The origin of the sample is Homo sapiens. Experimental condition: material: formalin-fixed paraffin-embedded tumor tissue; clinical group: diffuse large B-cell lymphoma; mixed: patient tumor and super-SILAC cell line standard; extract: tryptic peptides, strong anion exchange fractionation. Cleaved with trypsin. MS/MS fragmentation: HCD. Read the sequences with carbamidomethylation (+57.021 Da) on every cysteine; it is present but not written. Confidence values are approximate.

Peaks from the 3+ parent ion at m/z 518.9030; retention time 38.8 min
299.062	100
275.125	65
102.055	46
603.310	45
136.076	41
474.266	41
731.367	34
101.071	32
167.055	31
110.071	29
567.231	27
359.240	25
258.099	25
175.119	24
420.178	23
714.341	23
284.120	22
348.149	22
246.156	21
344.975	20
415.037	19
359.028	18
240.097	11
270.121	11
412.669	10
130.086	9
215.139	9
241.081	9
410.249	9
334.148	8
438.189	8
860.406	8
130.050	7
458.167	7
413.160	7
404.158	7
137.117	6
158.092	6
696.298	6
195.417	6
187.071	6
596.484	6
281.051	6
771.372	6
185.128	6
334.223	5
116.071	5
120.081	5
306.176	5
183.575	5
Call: HHYEQQ[Deamidated]QEDLAR
Probability: 98%
Also possible: -
PTMs: deamidation on Q6; Chemical formula: C65H95N21O24; Theoretical neutral mass: 1553.6859 Da; Intensity explained: 61%; Bonds covered: 10 of 11; Precursor neutral mass: 1553.687 Da; Residues whose order the peaks leave open: none
Interpreted peaks: 175.12 = y1; 246.16 = y2; 359.24 = y3; 474.27 = y4; 603.31 = y5; 731.37 = y6; 860.41 = y7; 275.13 = b2; 438.19 = b3; 567.23 = b4; 284.12 = b4^2; 348.15 = b5^2; 412.67 = b6^2; 158.09 = y1-17; 714.34 = y6-17; 420.18 = b3-18; 404.16 = b6-17^2; 185.13 = internal LA; 101.07 = imm Q; 102.06 = imm E; 110.07 = imm H; 136.08 = imm Y